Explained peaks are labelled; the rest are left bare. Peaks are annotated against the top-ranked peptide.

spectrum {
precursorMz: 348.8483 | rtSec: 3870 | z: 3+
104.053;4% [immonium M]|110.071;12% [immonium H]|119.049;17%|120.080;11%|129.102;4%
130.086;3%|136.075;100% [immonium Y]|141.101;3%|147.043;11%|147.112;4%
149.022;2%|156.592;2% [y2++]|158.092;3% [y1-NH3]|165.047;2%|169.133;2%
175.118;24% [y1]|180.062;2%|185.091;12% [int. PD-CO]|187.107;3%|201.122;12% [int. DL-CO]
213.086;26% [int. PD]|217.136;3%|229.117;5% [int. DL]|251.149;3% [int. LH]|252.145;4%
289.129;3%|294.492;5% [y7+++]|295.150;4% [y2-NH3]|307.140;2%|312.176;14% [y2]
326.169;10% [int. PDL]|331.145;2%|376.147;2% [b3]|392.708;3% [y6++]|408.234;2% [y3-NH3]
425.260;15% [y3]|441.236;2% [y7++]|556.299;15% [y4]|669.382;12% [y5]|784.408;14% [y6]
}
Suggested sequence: YPDLMLHR
Confidence: near certain, 99%
Precursor mass error: +0.8 ppm
Intensity explained: 80%
Backbone bonds with an ion: 7 of 7
Neutral mass: 1043.523 Da
Stretches of unproven order: none

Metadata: The protease used was trypsin. Spectra were recorded on Q Exactive using HCD fragmentation.